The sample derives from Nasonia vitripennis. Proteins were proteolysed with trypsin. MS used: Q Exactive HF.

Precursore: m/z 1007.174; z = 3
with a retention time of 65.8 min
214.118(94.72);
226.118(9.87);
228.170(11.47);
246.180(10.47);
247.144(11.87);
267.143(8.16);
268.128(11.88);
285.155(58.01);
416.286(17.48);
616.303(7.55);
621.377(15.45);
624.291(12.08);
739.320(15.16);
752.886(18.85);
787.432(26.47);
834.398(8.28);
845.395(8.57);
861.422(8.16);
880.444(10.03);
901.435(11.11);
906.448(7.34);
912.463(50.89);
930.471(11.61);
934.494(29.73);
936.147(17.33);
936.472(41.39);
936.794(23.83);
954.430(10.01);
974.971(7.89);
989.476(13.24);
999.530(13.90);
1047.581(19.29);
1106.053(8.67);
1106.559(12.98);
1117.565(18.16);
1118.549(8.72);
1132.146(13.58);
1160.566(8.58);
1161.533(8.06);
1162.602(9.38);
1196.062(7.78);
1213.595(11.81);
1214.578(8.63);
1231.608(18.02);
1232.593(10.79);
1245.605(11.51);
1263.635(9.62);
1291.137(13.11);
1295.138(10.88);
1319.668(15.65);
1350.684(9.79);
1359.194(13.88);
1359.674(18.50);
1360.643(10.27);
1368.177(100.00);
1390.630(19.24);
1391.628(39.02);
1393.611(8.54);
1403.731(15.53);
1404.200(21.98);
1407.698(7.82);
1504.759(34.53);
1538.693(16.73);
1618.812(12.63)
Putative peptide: NVAPGPSGLDDHLKNPGSTDLFGQADAVVK
Probability correct: 99%
Mods: none
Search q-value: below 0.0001
Protein's organism: Nasonia vitripennis
Observed mass: 3018.500 Da
Residues whose order the peaks leave open: N1-V2, P6-K14, G23-D26, A27-V28, V29-K30
Annotated peaks: 214.12 (b2+), 226.12 (int(APG)), 228.17 (y2-H2O+), 246.18 (y2+), 267.14 (b3-H2O+), 268.13 (b3-NH3+), 285.16 (b3+), 416.29 (y4+), 752.89 (y15++), 787.43 (y8+), 912.46 (y27+++), 934.49 (y9+), 1047.58 (y10+), 1162.60 (y11+), 1263.64 (y12+), 1291.14 (y25++), 1319.67 (y26++), 1350.68 (y13+), 1359.19 (y27-H2O++), 1359.67 (y27-NH3++), 1368.18 (y27++), 1407.70 (y14+), 1504.76 (y15+), 1618.81 (y16+)